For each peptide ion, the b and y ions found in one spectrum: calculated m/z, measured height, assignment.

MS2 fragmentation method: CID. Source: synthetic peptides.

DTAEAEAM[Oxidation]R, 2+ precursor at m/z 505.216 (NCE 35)
175.119 (int. 0.05) = y1
217.082 (int. 0.14) = b2
288.119 (int. 0.09) = b3
322.154 (int. 0.12) = y2
361.661 (int. 0.02) = y6(2+)
393.191 (int. 0.38) = y3
397.179 (int. 0.40) = y7(2+)
417.162 (int. 0.38) = b4
447.703 (int. 0.05) = y8(2+)
488.199 (int. 0.32) = b5
522.234 (int. 0.55) = y4
593.271 (int. 1.00) = y5
617.241 (int. 0.19) = b6
688.278 (int. 0.08) = b7
722.314 (int. 0.57) = y6
793.351 (int. 0.48) = y7
835.314 (int. 0.09) = b8

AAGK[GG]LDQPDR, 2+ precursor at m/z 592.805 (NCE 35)
175.119 (int. 0.06) = y1
290.146 (int. 0.03) = y2
387.199 (int. 0.86) = y3
442.241 (int. 0.33) = b4
448.235 (int. 0.01) = b8(2+)
493.257 (int. 0.21) = y7(2+)
515.257 (int. 0.63) = y4
521.767 (int. 1.00) = y8(2+)
555.325 (int. 0.33) = b5
557.286 (int. 0.13) = y9(2+)
630.284 (int. 0.50) = y5
670.352 (int. 0.47) = b6
743.368 (int. 0.68) = y6
798.410 (int. 0.56) = b7
895.463 (int. 0.17) = b8
985.506 (int. 0.02) = y7
1010.490 (int. 0.11) = b9
1042.528 (int. 0.07) = y8

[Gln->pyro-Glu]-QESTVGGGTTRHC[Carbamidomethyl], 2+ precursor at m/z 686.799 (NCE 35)
241.082 (int. 0.02) = b2
316.107 (int. 0.07) = y2
328.114 (int. 0.01) = b3
394.677 (int. 0.05) = y7(2+)
423.188 (int. 0.11) = y8(2+)
429.162 (int. 0.08) = b4
472.209 (int. 0.14) = y3
523.246 (int. 0.04) = y10(2+)
528.230 (int. 0.03) = b5
566.762 (int. 0.15) = y11(2+)
573.256 (int. 0.09) = y4
585.251 (int. 0.03) = b6
597.779 (int. 0.16) = b12(2+)
642.273 (int. 0.02) = b7
674.304 (int. 0.06) = y5
731.325 (int. 0.12) = y6
788.347 (int. 0.22) = y7
845.368 (int. 1.00) = y8
944.437 (int. 0.10) = y9
1057.491 (int. 0.23) = b11
1194.550 (int. 0.12) = b12

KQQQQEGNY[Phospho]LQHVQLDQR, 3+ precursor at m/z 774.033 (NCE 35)
257.161 (int. 0.01) = b2
303.178 (int. 0.33) = y2
418.204 (int. 0.03) = y3
448.241 (int. 0.04) = y7(2+)
512.270 (int. 0.01) = y8(2+)
513.278 (int. 0.02) = b4
531.289 (int. 0.04) = y4
568.812 (int. 0.03) = y9(2+)
592.740 (int. 0.09) = b9(2+)
641.337 (int. 0.06) = b5
649.282 (int. 0.02) = b10(2+)
659.347 (int. 0.17) = y5
690.327 (int. 0.02) = y10(2+)
713.312 (int. 0.01) = b11(2+)
747.348 (int. 0.07) = y11(2+)
758.416 (int. 0.12) = y6
781.841 (int. 0.06) = b12(2+)
827.401 (int. 0.01) = b7
831.375 (int. 0.19) = b13(2+)
840.380 (int. 0.02) = y13(2+)
895.474 (int. 0.21) = y7
941.444 (int. 0.01) = b8
951.947 (int. 0.08) = b15(2+)
1009.460 (int. 1.00) = b16(2+)
1023.533 (int. 0.11) = y8
1032.468 (int. 0.01) = y16(2+)
1073.489 (int. 0.03) = b17(2+)
1136.617 (int. 0.02) = y9
1184.473 (int. 0.01) = b9
1297.557 (int. 0.03) = b10
1425.616 (int. 0.04) = b11

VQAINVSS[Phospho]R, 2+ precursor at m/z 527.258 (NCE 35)
175.119 (int. 0.01) = y1
228.134 (int. 0.20) = b2
299.171 (int. 0.14) = b3
342.117 (int. 0.02) = y2
412.255 (int. 0.11) = b4
413.695 (int. 0.03) = y7(2+)
429.149 (int. 0.10) = y3
477.724 (int. 1.00) = y8(2+)
625.367 (int. 0.07) = b6
642.261 (int. 0.23) = y5
712.399 (int. 0.02) = b7
755.345 (int. 0.13) = y6
826.382 (int. 0.51) = y7
879.397 (int. 0.01) = b8

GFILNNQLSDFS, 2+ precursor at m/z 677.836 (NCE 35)
205.097 (int. 0.06) = b2
253.118 (int. 0.11) = y2
318.181 (int. 0.47) = b3
368.145 (int. 0.06) = y3
431.265 (int. 0.36) = b4
455.177 (int. 0.31) = y4
545.308 (int. 0.45) = b5
568.261 (int. 0.34) = y5
659.351 (int. 1.00) = b6
696.320 (int. 0.12) = y6
787.410 (int. 0.28) = b7
810.363 (int. 0.61) = y7
900.494 (int. 0.55) = b8
924.406 (int. 0.77) = y8
987.526 (int. 0.23) = b9
1037.490 (int. 0.44) = y9
1102.553 (int. 0.64) = b10
1150.574 (int. 0.02) = y10
1249.621 (int. 0.05) = b11

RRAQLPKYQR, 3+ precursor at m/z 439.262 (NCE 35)
157.108 (int. 0.12) = b2(2+)
175.119 (int. 0.42) = y1
192.627 (int. 0.04) = b3(2+)
233.624 (int. 0.04) = y3(2+)
256.656 (int. 0.38) = b4(2+)
297.672 (int. 0.08) = y4(2+)
303.178 (int. 0.08) = y2
313.210 (int. 0.21) = b2
346.198 (int. 0.54) = y5(2+)
361.725 (int. 0.21) = b6(2+)
384.247 (int. 0.17) = b3
402.740 (int. 0.17) = y6(2+)
425.772 (int. 0.75) = b7(2+)
466.241 (int. 0.58) = y3
502.288 (int. 0.12) = y8(2+)
507.304 (int. 0.12) = b8(2+)
512.305 (int. 0.12) = b4
571.333 (int. 1.00) = b9(2+)
580.338 (int. 0.88) = y9(2+)
594.336 (int. 0.29) = y4
625.389 (int. 0.08) = b5
691.389 (int. 0.79) = y5
804.473 (int. 0.04) = y6

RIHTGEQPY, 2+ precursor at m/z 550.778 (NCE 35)
182.081 (int. 0.05) = y1
270.192 (int. 0.06) = b2
279.134 (int. 0.70) = y2
283.164 (int. 0.02) = b5(2+)
407.193 (int. 0.07) = y3
411.714 (int. 0.18) = b7(2+)
416.185 (int. 0.02) = y7(2+)
460.241 (int. 0.18) = b8(2+)
508.299 (int. 0.05) = b4
536.235 (int. 0.01) = y4
565.320 (int. 0.02) = b5
593.257 (int. 0.01) = y5
694.304 (int. 0.18) = y6
822.422 (int. 1.00) = b7
831.363 (int. 0.07) = y7

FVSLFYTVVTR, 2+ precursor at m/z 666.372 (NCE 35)
247.144 (int. 0.18) = b2
276.167 (int. 0.11) = y2
334.176 (int. 0.09) = b3
375.235 (int. 0.23) = y3
443.245 (int. 0.02) = y7(2+)
447.260 (int. 0.08) = b4
474.303 (int. 0.23) = y4
499.787 (int. 0.03) = y8(2+)
543.303 (int. 0.06) = y9(2+)
575.351 (int. 0.33) = y5
592.837 (int. 0.02) = y10(2+)
594.329 (int. 0.25) = b5
738.414 (int. 0.83) = y6
757.392 (int. 0.12) = b6
858.440 (int. 0.09) = b7
885.483 (int. 0.81) = y7
957.508 (int. 0.09) = b8
998.567 (int. 0.14) = y8
1056.576 (int. 0.08) = b9
1085.599 (int. 1.00) = y9
1157.624 (int. 0.05) = b10
1184.667 (int. 0.02) = y10

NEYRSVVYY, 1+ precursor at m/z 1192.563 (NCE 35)
407.156 (int. 0.02) = b3
563.257 (int. 0.05) = b4
650.289 (int. 0.02) = b5
749.358 (int. 0.02) = b6
786.414 (int. 0.08) = y6
848.426 (int. 0.06) = b7
949.478 (int. 1.00) = y7
1011.489 (int. 0.15) = b8
1078.520 (int. 0.01) = y8

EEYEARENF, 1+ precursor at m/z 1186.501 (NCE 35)
409.172 (int. 0.02) = y3
422.156 (int. 0.02) = b3
551.198 (int. 0.02) = b4
565.273 (int. 0.04) = y4
622.235 (int. 0.01) = b5
636.310 (int. 0.94) = y5
765.353 (int. 0.05) = y6
778.337 (int. 0.26) = b6
907.379 (int. 0.16) = b7
928.416 (int. 1.00) = y7
1021.422 (int. 0.50) = b8
1057.458 (int. 0.59) = y8

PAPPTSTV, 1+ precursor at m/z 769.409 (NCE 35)
504.266 (int. 0.01) = y5
551.282 (int. 0.02) = b6
601.319 (int. 1.00) = y6
652.330 (int. 0.03) = b7

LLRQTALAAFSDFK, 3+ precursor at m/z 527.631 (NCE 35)
227.175 (int. 0.40) = b2
256.171 (int. 0.01) = b4(2+)
294.181 (int. 0.12) = y2
322.158 (int. 0.04) = y5(2+)
342.214 (int. 0.13) = b6(2+)
357.676 (int. 0.05) = y6(2+)
383.277 (int. 0.05) = b3
393.195 (int. 0.17) = y7(2+)
398.756 (int. 0.35) = b7(2+)
409.208 (int. 0.09) = y3
434.274 (int. 0.59) = b8(2+)
449.737 (int. 0.18) = y8(2+)
469.793 (int. 0.46) = b9(2+)
485.256 (int. 0.02) = y9(2+)
496.240 (int. 0.36) = y4
511.335 (int. 0.02) = b4
543.327 (int. 0.11) = b10(2+)
586.843 (int. 0.10) = b11(2+)
599.809 (int. 0.01) = y11(2+)
612.383 (int. 0.02) = b5
643.309 (int. 1.00) = y5
644.356 (int. 0.46) = b12(2+)
677.859 (int. 0.06) = y12(2+)
683.420 (int. 0.35) = b6
714.346 (int. 0.80) = y6
717.891 (int. 0.02) = b13(2+)
734.401 (int. 0.01) = y13(2+)
785.383 (int. 0.49) = y7
796.504 (int. 0.20) = b7
867.541 (int. 0.08) = b8
898.467 (int. 0.15) = y8
938.578 (int. 0.03) = b9

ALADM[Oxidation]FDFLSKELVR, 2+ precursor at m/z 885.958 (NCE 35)
274.187 (int. 0.04) = y2
371.193 (int. 0.06) = b4
387.271 (int. 0.22) = y3
496.300 (int. 0.05) = y8(2+)
516.314 (int. 0.31) = y4
518.228 (int. 0.06) = b5
553.814 (int. 0.03) = y9(2+)
627.348 (int. 0.10) = y10(2+)
628.305 (int. 0.03) = b11(2+)
644.409 (int. 0.24) = y5
665.296 (int. 0.06) = b6
692.826 (int. 0.04) = b12(2+)
700.866 (int. 0.99) = y11(2+)
731.441 (int. 0.82) = y6
749.368 (int. 0.07) = b13(2+)
758.379 (int. 0.40) = y12(2+)
780.323 (int. 0.24) = b7
793.898 (int. 0.44) = y13(2+)
798.903 (int. 0.02) = b14(2+)
844.525 (int. 0.65) = y7
850.440 (int. 0.17) = y14(2+)
927.392 (int. 0.08) = b8
991.594 (int. 1.00) = y8
1040.476 (int. 0.08) = b9
1106.620 (int. 0.57) = y9
1127.508 (int. 0.03) = b10
1253.689 (int. 0.39) = y10
1255.603 (int. 0.12) = b11
1384.645 (int. 0.09) = b12
1400.724 (int. 0.07) = y11
1497.729 (int. 0.05) = b13
1515.751 (int. 0.06) = y12
1586.788 (int. 0.04) = y13
1596.798 (int. 0.09) = b14